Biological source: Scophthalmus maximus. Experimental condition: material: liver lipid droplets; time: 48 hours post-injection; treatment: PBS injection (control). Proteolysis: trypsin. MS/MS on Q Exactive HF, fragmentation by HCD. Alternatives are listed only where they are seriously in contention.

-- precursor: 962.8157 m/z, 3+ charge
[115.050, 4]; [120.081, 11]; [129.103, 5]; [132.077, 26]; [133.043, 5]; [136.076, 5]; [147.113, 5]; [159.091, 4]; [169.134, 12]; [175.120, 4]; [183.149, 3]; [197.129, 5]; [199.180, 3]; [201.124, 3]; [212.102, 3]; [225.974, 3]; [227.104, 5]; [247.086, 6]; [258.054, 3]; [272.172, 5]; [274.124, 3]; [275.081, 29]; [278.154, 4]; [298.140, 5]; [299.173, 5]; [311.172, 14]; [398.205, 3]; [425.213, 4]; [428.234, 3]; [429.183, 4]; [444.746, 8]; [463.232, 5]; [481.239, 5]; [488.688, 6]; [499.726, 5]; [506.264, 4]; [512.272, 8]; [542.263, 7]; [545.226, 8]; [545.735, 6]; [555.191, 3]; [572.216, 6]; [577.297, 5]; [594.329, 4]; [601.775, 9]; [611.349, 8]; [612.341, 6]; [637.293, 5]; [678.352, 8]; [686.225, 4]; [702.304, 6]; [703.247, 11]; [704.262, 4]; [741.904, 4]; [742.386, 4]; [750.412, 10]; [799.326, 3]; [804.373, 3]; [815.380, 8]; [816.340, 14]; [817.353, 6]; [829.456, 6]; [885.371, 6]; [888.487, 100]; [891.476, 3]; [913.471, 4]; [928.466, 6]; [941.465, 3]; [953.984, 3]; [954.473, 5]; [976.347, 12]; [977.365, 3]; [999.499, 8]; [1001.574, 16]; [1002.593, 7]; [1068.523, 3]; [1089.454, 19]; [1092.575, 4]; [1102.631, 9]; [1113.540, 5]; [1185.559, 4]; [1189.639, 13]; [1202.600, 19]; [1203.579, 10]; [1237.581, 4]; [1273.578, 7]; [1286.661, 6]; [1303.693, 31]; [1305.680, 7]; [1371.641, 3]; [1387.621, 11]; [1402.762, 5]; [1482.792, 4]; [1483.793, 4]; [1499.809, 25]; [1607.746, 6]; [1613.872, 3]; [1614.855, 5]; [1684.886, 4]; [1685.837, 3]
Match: NC(+57.02)PEAMIC(+57.02)IIANPVNSTIPITAEVMK
Probability correct: 99%
Modified residues: carbamidomethylation on C2 and carbamidomethylation on C8
Molecular formula: C123H208N32O39S4
Monoisotopic mass: 2885.4159 Da
Explained intensity: 61%
Cleavages seen: 19 of 25
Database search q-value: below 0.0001
Protein match: Malate dehydrogenase (F2P81_001675, A0A2U9AZG3)
Residues: 130-155
Species: Scophthalmus maximus
Peak assignments: 129.103 = y1-18, 133.043 = C(cam) immonium, 147.113 = y1, 169.134 = internal PV-28, 197.129 = internal PV, 212.102 = internal NP, 227.104 = internal PE, 247.086 = a2, 258.054 = b2-17, 274.124 = internal IC(+57.02), 275.081 = b2, 278.154 = y2, 298.140 = internal PEA, 299.173 = internal IAN, 311.172 = internal NPV, 398.205 = internal PVNS, 425.213 = internal NPVN, 429.183 = internal PEAM, 444.746 = y8^2, 506.264 = y4, 512.272 = internal PITAE, 542.263 = internal PEAMI, 555.191 = b5-17, 572.216 = b5, 577.297 = y5, 678.352 = y6, 686.225 = b6-17, 703.247 = b6, 741.904 = y14-17^2, 750.412 = y14^2, 799.326 = b7-17, 816.340 = b7, 888.487 = y8, 1001.574 = y9, 1089.454 = b9, 1092.575 = y20^2, 1102.631 = y10, 1189.639 = y11, 1273.578 = b11, 1286.661 = y12-17, 1303.693 = y12, 1387.621 = b12, 1402.762 = y13, 1482.792 = y14-17, 1483.793 = y14-17 13C, 1499.809 = y14, 1613.872 = y15, 1684.886 = y16